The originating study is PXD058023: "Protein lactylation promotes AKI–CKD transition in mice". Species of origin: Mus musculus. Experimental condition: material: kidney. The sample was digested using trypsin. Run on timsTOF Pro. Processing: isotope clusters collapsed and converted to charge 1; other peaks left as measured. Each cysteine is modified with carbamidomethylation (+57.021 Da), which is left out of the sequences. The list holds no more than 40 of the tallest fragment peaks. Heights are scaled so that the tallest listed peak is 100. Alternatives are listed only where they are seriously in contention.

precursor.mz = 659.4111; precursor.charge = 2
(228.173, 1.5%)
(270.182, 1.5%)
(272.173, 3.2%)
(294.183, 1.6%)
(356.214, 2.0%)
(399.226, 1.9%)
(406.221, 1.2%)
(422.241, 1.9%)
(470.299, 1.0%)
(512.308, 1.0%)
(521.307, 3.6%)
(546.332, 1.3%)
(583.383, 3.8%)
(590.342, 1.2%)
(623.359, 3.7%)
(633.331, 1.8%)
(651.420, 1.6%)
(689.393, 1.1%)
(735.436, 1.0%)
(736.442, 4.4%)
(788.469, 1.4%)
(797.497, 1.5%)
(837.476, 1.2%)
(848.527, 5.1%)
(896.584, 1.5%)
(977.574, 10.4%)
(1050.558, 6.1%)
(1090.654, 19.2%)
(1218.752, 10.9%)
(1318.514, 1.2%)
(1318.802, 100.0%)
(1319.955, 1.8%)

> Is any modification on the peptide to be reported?
None to report.

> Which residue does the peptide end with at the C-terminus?
K (lysine).

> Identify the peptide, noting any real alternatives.
- VKLEILTVQFK (prob. 99%)

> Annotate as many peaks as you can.
228.173 b_2+; 294.183 y_2+; 422.241 y_3+; 470.299 b_4+; 521.307 y_4+; 583.383 b_5+; 735.436 y_6+; 848.527 y_7+; 896.584 b_8+; 977.574 y_8+; 1090.654 y_9+; 1218.752 y_10+